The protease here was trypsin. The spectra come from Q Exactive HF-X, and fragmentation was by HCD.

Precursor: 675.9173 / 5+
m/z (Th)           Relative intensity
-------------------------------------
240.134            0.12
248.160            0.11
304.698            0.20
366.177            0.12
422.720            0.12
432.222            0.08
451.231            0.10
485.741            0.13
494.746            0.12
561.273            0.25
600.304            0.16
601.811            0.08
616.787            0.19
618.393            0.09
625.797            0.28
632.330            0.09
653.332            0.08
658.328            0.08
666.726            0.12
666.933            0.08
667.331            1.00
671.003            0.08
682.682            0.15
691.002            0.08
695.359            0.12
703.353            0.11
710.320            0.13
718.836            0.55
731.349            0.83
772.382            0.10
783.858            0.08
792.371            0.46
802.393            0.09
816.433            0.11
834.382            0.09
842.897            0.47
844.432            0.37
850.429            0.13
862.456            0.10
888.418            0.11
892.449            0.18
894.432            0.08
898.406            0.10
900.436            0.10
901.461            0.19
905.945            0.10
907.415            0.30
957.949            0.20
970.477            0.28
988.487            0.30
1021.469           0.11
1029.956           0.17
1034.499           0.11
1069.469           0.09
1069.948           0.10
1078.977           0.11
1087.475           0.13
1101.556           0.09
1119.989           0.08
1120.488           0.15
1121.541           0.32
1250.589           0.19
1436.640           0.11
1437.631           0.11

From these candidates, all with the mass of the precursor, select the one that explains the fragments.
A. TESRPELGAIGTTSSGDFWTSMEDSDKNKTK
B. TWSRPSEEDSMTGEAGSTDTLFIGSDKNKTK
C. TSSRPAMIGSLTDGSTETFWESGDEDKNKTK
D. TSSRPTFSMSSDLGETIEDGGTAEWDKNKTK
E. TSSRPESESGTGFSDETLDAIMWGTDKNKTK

C.

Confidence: almost certain
Peak assignments: 248.160 is y2, 366.177 is b7²⁺, 422.720 is b8²⁺, 432.222 is b4, 451.231 is b9²⁺, 485.741 is b10-H2O²⁺, 494.746 is b10²⁺, 561.273 is y10²⁺, 600.304 is b6, 601.811 is b12²⁺, 616.787 is y11-H2O²⁺, 618.393 is y5, 625.797 is y11²⁺, 703.353 is a7, 710.320 is y12-NH3²⁺, 718.836 is y12²⁺, 731.349 is b7, 783.858 is y13-NH3²⁺, 792.371 is y13²⁺, 816.433 is a8, 834.382 is y14-NH3²⁺, 842.897 is y14²⁺, 844.432 is b8, 862.456 is y7, 888.418 is b18-NH3²⁺, 898.406 is y15-H2O²⁺, 901.461 is b9, 907.415 is y15²⁺, 957.949 is y16²⁺, 970.477 is b10-H2O, 988.487 is b10, 1029.956 is y18²⁺, 1034.499 is y9, 1078.977 is y19-NH3²⁺, 1087.475 is y19²⁺, 1101.556 is b11, 1121.541 is y10, 1250.589 is y11, 1436.640 is y12, 1437.631 is y12 M+1